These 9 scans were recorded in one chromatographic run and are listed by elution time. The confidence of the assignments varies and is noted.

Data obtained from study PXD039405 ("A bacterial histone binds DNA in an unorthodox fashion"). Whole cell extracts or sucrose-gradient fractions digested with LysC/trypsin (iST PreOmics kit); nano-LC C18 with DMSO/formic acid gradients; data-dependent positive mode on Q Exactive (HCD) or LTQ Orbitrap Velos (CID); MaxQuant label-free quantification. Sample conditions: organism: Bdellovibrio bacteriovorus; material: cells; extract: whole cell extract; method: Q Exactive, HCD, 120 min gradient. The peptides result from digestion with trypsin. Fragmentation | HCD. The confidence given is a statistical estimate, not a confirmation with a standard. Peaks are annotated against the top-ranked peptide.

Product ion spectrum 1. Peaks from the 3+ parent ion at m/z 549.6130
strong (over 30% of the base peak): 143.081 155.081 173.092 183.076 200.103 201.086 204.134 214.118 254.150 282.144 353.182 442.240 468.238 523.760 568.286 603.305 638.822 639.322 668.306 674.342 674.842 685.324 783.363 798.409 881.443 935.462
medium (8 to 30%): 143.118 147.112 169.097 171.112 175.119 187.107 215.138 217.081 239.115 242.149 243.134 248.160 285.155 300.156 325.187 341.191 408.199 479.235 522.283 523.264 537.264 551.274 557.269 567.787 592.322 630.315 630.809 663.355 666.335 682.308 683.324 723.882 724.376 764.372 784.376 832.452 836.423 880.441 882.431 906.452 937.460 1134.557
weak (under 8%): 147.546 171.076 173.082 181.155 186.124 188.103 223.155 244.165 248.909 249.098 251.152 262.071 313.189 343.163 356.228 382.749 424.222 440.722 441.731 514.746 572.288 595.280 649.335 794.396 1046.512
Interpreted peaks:
- 143.081: internal-AA
- 143.118: internal-AV-CO
- 147.112: y1
- 171.112: internal-AV
- 173.092: a2
- 183.076: b2-H2O
- 186.124: y2-H2O
- 187.107: y2-NH3
- 200.103: internal-AQ
- 201.086: b2
- 204.134: y2
- 214.118: internal-AAA
- 217.081: internal-DT
- 223.155: internal-HI-CO
- 239.115: internal-TH
- 242.149: internal-IQ
- 251.152: internal-HI
- 282.144: b3-H2O
- 285.155: internal-AAAA
- 300.156: b3
- 313.189: internal-AVAA
- 341.191: y3
- 343.163: y6^2+
- 353.182: b4-H2O
- 408.199: internal-AAQH
- 424.222: b5-H2O
- 442.240: y4
- 468.238: y8^2+
- 523.264: y9-H2O^2+
- 523.760: y9-NH3^2+
- 537.264: b11-NH3^2+
- 557.269: y5
- 567.787: y10^2+
- 603.305: b12^2+
- 630.315: y12-NH3^2+
- 638.822: y12^2+
- 639.322: y12^2+ M+1
- 668.306: y6-NH3
- 674.342: y13^2+
- 674.842: y13^2+ M+1
- 685.324: y6
- 723.882: y14^2+
- 798.409: y7
- 935.462: y8
- 1046.512: y9-NH3
- 1134.557: y10
Top candidate: EAVAAAAQHIQDTHGK
Match confidence: 0.99
Theoretical neutral mass: 1645.8172 Da | Precursor neutral mass: 1645.817 Da

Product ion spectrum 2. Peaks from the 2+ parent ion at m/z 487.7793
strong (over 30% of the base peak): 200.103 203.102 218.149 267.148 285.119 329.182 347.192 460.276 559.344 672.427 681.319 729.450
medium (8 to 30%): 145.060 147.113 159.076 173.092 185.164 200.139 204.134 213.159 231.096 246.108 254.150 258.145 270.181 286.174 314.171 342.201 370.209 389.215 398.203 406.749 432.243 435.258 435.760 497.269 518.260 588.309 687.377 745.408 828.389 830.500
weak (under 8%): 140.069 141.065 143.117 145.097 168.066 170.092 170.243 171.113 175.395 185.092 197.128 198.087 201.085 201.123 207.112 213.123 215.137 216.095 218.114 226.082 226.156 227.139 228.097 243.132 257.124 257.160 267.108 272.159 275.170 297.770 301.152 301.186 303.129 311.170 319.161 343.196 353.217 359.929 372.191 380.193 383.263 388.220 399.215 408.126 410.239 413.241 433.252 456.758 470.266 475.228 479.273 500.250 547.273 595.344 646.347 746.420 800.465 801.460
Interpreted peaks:
- 141.065: internal-GT-H2O
- 143.117: internal-GL-CO
- 145.060: b2
- 147.113: y1
- 159.076: internal-GT
- 171.113: internal-GL
- 173.092: internal-EA-CO
- 185.164: internal-LV-CO
- 200.139: y2-H2O
- 201.085: internal-EA
- 201.123: y2-NH3
- 213.159: internal-LV
- 215.137: internal-IE-CO
- 218.114: a3
- 218.149: y2
- 228.097: b3-H2O
- 243.132: internal-IE
- 246.108: b3
- 254.150: internal-TGL-H2O
- 270.181: internal-GLV
- 272.159: internal-TGL
- 285.119: b4-H2O
- 303.129: b4
- 314.171: internal-IEA
- 329.182: y3-H2O
- 342.201: internal-VIE
- 347.192: y3
- 383.263: internal-GLVI
- 398.203: b5-H2O
- 406.749: y8-H2O^2+
- 413.241: internal-VIEA
- 435.258: y9-H2O^2+
- 435.760: y9-H2O^2+ M+1
- 460.276: y4
- 497.269: b6-H2O
- 559.344: y5
- 672.427: y6
- 729.450: y7
- 830.500: y8
Top candidate: SGTGLVIEAK
Match confidence: 0.50
Also possible: SGTGIVIEAK - 0.50
Leucine and isoleucine cannot be told apart here.
Precursor neutral mass: 973.544 Da
Probable co-eluting peptide: TEVVDIDGK, 2+, precursor 488.25. Ions: y2 204.134, b2 231.096, y3 319.161, y4 432.243, y5 547.273, y7 745.408

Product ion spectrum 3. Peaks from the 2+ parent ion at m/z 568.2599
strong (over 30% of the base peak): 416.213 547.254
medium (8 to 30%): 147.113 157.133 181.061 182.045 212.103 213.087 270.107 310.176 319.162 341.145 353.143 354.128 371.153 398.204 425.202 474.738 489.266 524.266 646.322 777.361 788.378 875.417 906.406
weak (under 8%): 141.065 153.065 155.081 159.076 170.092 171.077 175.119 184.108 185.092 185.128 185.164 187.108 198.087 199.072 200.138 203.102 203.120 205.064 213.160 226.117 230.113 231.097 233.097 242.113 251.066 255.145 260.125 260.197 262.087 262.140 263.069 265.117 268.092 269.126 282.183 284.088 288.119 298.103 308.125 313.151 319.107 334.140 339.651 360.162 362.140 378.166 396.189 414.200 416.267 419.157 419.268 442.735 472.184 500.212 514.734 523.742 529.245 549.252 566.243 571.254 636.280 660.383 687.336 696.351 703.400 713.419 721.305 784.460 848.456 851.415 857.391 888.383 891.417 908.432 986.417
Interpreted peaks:
- 141.065: internal-GT-H2O
- 147.113: y1
- 155.081: internal-PG
- 159.076: internal-GT
- 203.102: internal-TE-CO
- 212.103: b3-H2O
- 213.087: internal-TE-H2O
- 230.113: b3
- 231.097: internal-TE
- 262.140: y2
- 270.107: internal-PGD
- 288.119: internal-GTE
- 319.162: y3
- 341.145: b4-H2O
- 362.140: internal-TEM
- 398.204: y4-H2O
- 416.213: y4
- 419.157: internal-GTEM
- 472.184: b5-H2O
- 529.245: y5-H2O
- 547.254: y5
- 571.254: b6-H2O
- 646.322: y6
- 777.361: y7
- 906.406: y8
Top candidate: AGTEMVMPGDK
Match confidence: 0.99
Theoretical neutral mass: 1134.5049 Da | Precursor neutral mass: 1134.505 Da

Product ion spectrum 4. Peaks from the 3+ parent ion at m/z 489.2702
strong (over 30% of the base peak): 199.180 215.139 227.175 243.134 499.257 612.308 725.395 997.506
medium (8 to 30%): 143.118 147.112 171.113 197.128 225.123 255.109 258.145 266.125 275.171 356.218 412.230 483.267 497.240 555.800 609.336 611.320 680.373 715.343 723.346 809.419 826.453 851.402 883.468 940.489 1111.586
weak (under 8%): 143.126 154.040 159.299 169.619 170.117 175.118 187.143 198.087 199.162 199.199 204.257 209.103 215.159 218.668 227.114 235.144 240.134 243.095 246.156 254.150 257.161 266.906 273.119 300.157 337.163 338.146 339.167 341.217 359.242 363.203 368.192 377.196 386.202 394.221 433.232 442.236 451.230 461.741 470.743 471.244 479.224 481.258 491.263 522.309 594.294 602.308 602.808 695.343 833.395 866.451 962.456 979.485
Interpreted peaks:
- 143.118: internal-IG-CO
- 147.112: y1
- 171.113: internal-IG
- 187.143: internal-TL-CO
- 197.128: internal-TL-H2O
- 199.180: a2
- 209.103: internal-AH
- 215.139: internal-TL
- 225.123: internal-LE-H2O
- 227.175: b2
- 243.134: internal-LE
- 257.161: y2-H2O
- 258.145: y2-NH3
- 266.125: internal-HQ
- 273.119: internal-GGGT
- 275.171: y2
- 300.157: internal-EIG
- 337.163: internal-AHQ
- 338.146: internal-EAH
- 356.218: b3
- 363.203: y6^2+
- 394.221: y3-H2O
- 412.230: y3
- 433.232: y8-H2O^2+
- 442.236: y8^2+
- 451.230: internal-LEAH
- 461.741: y9-H2O^2+
- 470.743: y9^2+
- 483.267: y4
- 499.257: y10^2+
- 555.800: y11^2+
- 594.294: y5-H2O
- 611.320: y12-H2O^2+
- 612.308: y5
- 725.395: y6
- 809.419: y7-NH3
- 826.453: y7
- 866.451: y8-NH3
- 883.468: y8
- 940.489: y9
- 979.485: y10-H2O
- 997.506: y10
Top candidate: LLEIGGGTLEAHQK
Match confidence: 0.70
Also possible: LLEIGGGTIEAHQK - 0.25
Leucine and isoleucine cannot be told apart here.
Precursor neutral mass: 1464.789 Da

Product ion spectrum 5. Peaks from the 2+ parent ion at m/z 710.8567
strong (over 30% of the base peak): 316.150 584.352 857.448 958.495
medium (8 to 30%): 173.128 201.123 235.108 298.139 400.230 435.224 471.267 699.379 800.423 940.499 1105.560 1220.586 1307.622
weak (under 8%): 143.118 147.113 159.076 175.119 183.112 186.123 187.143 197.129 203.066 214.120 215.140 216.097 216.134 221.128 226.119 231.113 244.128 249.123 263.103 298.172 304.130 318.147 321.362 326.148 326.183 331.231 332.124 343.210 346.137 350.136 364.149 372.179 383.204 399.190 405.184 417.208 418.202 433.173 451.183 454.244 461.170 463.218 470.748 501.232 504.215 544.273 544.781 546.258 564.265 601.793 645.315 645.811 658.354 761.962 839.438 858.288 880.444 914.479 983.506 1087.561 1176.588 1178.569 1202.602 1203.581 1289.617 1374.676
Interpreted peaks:
- 159.076: internal-TG
- 173.128: a2
- 175.119: y1
- 183.112: b2-H2O
- 201.123: b2
- 203.066: internal-SD
- 221.128: internal-FT-CO
- 226.119: internal-AGP
- 231.113: internal-FT-H2O
- 235.108: internal-DF-CO
- 249.123: internal-FT
- 263.103: internal-DF
- 298.139: b3-H2O
- 316.150: b3
- 326.183: y3-NH3
- 332.124: internal-SDF-H2O
- 343.210: y3
- 346.137: internal-DFT-H2O
- 350.136: internal-SDF
- 364.149: internal-DFT
- 383.204: y4-NH3
- 400.230: y4
- 435.224: a4
- 451.183: internal-SDFT
- 454.244: y5-NH3
- 463.218: b4
- 470.748: y10-H2O^2+
- 471.267: y5
- 546.258: b5-H2O
- 564.265: b5
- 584.352: y6
- 601.793: y12-H2O^2+
- 645.315: y13-H2O^2+
- 645.811: y13-H2O^2+ M+1
- 699.379: y7
- 800.423: y8
- 839.438: y9-H2O
- 857.448: y9
- 958.495: y10
- 1087.561: y11-H2O
- 1105.560: y11
- 1220.586: y12
- 1289.617: y13-H2O
- 1307.622: y13
Top candidate: LSDFTGTDLAGPAR
Match confidence: 0.99
Theoretical neutral mass: 1419.6994 Da | Precursor neutral mass: 1419.699 Da

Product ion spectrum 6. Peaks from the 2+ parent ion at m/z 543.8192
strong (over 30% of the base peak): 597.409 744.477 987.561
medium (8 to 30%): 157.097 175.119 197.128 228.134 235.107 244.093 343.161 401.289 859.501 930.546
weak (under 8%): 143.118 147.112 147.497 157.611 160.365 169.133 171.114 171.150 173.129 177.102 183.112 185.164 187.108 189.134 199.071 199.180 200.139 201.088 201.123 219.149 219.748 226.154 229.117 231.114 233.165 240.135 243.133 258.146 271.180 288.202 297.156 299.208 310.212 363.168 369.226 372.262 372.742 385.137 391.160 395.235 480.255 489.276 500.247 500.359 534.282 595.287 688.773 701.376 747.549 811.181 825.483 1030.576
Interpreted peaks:
- 157.097: b2
- 169.133: internal-PV-CO
- 175.119: y1
- 197.128: internal-PV
- 200.139: a3
- 228.134: b3
- 244.093: internal-GAD
- 271.180: y2-NH3
- 288.202: y2
- 299.208: y5^2+
- 310.212: internal-PVI
- 343.161: b4
- 372.742: y6^2+
- 391.160: internal-GADF
- 401.289: y3
- 500.359: y4
- 597.409: y5
- 744.477: y6
- 859.501: y7
- 930.546: y8
- 987.561: y9
Top candidate: VGADFPVILR
Match confidence: 0.99
Theoretical neutral mass: 1085.6233 Da | Precursor neutral mass: 1085.624 Da

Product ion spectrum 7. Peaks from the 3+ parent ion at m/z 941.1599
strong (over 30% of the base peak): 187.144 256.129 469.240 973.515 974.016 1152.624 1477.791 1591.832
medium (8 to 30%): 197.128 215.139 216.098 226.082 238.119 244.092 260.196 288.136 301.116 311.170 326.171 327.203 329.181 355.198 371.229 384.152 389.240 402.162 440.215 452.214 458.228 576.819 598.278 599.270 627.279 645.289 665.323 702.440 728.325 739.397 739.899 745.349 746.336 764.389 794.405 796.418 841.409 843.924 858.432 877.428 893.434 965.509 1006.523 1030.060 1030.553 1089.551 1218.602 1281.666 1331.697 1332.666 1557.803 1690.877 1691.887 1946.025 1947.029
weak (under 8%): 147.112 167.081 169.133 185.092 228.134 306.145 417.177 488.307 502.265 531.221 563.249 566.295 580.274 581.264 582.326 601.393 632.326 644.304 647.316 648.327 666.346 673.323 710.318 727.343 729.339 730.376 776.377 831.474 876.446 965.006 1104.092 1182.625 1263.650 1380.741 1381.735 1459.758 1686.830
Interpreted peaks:
- 147.112: y1
- 167.081: internal-PS-H2O
- 185.092: internal-PS
- 187.144: a2
- 197.128: b2-H2O
- 215.139: b2
- 216.098: internal-NE-CO
- 226.082: internal-NE-H2O
- 228.134: internal-LN
- 238.119: internal-PSA-H2O
- 244.092: internal-NE
- 256.129: internal-PSA
- 260.196: y2
- 288.136: internal-GTF-H2O
- 301.116: internal-NEG
- 306.145: internal-GTF
- 311.170: b3-H2O
- 326.171: internal-PVE
- 329.181: b3
- 355.198: internal-PSAV
- 371.229: y3-H2O
- 389.240: y3
- 402.162: internal-NEGT
- 440.215: b4-H2O
- 458.228: b4
- 469.240: internal-PSAVN
- 488.307: y4
- 566.295: internal-PSAVNP
- 576.819: y10^2+
- 598.278: b6-H2O
- 599.270: b6-NH3
- 601.393: y5
- 632.326: y11-H2O^2+
- 647.316: internal-PVEPSH
- 665.323: internal-PSHETL
- 702.440: y6
- 739.397: y13^2+
- 739.899: y13^2+ M+1
- 745.349: b7-H2O
- 746.336: b7-NH3
- 796.418: y14^2+
- 831.474: y7
- 858.432: b8-H2O
- 876.446: b8
- 965.006: y18-NH3^2+
- 965.509: y18-NH3^2+ M+1
- 1030.060: y19^2+
- 1030.553: y19^2+ M+1
- 1152.624: y10
- 1182.625: y22^2+
- 1263.650: y11-H2O
- 1281.666: y11
- 1380.741: y12
- 1381.735: y12 M+1
- 1477.791: y13
- 1591.832: y14
- 1946.025: y18
- 1947.029: y18 M+1
Top candidate: TLNEGTFLPSAVNPVEPSHETLVEIK
Match confidence: 0.99
Theoretical neutral mass: 2820.4545 Da | Precursor neutral mass: 2820.458 Da

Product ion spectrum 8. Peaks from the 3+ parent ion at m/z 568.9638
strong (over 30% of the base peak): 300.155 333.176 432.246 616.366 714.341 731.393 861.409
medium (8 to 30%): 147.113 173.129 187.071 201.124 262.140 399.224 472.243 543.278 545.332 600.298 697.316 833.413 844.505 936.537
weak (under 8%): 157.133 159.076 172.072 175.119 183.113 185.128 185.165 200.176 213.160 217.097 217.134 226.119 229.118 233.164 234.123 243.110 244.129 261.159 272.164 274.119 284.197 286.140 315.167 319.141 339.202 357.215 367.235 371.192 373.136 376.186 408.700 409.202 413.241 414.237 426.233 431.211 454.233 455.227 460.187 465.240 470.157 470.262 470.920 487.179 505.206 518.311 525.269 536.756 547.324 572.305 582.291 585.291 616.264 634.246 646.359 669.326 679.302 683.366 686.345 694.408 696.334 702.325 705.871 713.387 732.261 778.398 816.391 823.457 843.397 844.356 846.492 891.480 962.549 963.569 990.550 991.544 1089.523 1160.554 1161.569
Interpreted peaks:
- 147.113: y1
- 157.133: internal-AL-CO
- 159.076: internal-DA-CO
- 172.072: internal-GN
- 185.128: internal-AL
- 185.165: internal-LV-CO
- 187.071: internal-DA
- 200.176: a2
- 201.124: internal-VE-CO
- 213.160: internal-LV
- 229.118: internal-VE
- 233.164: internal-FL-CO
- 243.110: internal-AGN
- 244.129: y2-H2O
- 261.159: internal-FL
- 262.140: y2
- 284.197: internal-ALV
- 286.140: internal-VAD
- 300.155: internal-LDA
- 315.167: y3-H2O
- 319.141: internal-GNF
- 333.176: y3
- 339.202: b3-H2O
- 357.215: b3
- 373.136: internal-EDAG
- 376.186: internal-FLD
- 399.224: internal-DALV
- 413.241: internal-LDAL
- 414.237: y4-H2O
- 431.211: b8^2+
- 432.246: y4
- 454.233: b4-H2O
- 472.243: b4
- 525.269: b5-H2O
- 536.756: b10-NH3^2+
- 543.278: b5
- 545.332: y5
- 572.305: a6
- 582.291: b6-H2O
- 600.298: b6
- 616.366: y6
- 686.345: a7
- 696.334: b7-H2O
- 697.316: b7-NH3
- 713.387: y7-H2O
- 714.341: b7
- 731.393: y7
- 833.413: a8
- 843.397: b8-H2O
- 861.409: b8
- 991.544: y9
- 1089.523: b10
- 1160.554: b11
Top candidate: KVEDAGNFLDALVADK
Match confidence: 0.99
Theoretical neutral mass: 1703.8730 Da | Precursor neutral mass: 1703.870 Da

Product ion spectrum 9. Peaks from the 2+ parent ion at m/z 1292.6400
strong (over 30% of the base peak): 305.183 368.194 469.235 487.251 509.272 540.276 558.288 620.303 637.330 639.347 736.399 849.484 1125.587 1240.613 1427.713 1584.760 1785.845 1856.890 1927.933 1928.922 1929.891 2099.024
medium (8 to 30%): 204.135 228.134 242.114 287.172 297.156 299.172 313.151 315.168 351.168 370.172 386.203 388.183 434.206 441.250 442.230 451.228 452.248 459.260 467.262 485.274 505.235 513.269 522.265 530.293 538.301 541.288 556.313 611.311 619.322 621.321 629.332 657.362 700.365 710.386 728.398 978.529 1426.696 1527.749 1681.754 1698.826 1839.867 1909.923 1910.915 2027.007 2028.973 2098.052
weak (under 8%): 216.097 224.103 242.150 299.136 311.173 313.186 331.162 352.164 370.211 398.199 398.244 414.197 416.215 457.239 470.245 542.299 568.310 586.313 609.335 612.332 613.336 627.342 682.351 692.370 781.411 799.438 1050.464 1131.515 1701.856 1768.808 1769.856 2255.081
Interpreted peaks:
- 204.135: y2
- 216.097: internal-SAG
- 228.134: internal-VQ
- 242.114: b3-H2O
- 242.150: internal-AVA
- 287.172: y3-H2O
- 299.172: internal-AGVA
- 305.183: y3
- 313.151: b4-H2O
- 313.186: internal-AVAA
- 315.168: internal-SAGV
- 331.162: b4
- 370.172: b5-H2O
- 388.183: b5
- 434.206: internal-QGFT
- 452.248: y4
- 459.260: a6
- 469.235: b6-H2O
- 487.251: b6
- 509.272: y5
- 530.293: a7
- 540.276: b7-H2O
- 558.288: b7
- 619.322: y6-H2O
- 620.303: y6-NH3
- 637.330: y6
- 639.347: b8-H2O
- 657.362: b8
- 710.386: b9-H2O
- 728.398: b9
- 736.399: y7
- 781.411: b10-H2O
- 799.438: b10
- 849.484: y8
- 978.529: y9
- 1125.587: y10
- 1240.613: y11
- 1426.696: y12
- 1527.749: y13
- 1584.760: y14
- 1698.826: y15
- 1768.808: y16-NH3
- 1785.845: y16
- 1839.867: y17-NH3
- 1856.890: y17
- 1909.923: y18-H2O
- 1910.915: y18-NH3
- 1927.933: y18
- 1928.922: y18 M+1
- 2027.007: y19
- 2098.052: y20
Top candidate: ATSAGVAVAASNGTWDFELVQGFTGK
Match confidence: 0.99
Theoretical neutral mass: 2583.2605 Da | Precursor neutral mass: 2583.265 Da